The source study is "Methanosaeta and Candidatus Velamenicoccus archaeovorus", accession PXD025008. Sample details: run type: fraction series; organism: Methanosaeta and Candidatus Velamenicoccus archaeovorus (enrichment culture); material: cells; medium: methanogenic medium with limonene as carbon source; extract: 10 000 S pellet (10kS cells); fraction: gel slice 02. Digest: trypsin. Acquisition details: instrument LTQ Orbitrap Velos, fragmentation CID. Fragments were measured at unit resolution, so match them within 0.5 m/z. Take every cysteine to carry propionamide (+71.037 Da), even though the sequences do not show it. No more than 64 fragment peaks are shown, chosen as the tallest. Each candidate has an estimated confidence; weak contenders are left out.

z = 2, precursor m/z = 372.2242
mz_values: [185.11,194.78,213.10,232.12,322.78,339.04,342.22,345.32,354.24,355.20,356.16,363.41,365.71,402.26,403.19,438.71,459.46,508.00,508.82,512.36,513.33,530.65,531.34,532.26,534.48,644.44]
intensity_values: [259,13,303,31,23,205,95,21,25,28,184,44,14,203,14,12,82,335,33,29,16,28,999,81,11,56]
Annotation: y2 232.12, y3 345.32, y4 402.26, y5 531.34, y6 644.44, y6 2+ 322.78, b2 213.10, b3 342.22, b5 512.36, a2 185.11, prec-H2O 2+ 363.41, y4 isotope 403.19, y5 isotope 532.26
ID: VLEGLGR (prob. 0.99)
Modified residues: none
Formula: C32H58N10O10
Calculated mass: 742.4337 Da
Intensity explained: 69%
Backbone bonds with an ion: 5 of 6
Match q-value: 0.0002
Residues whose order the peaks leave open: G6-R7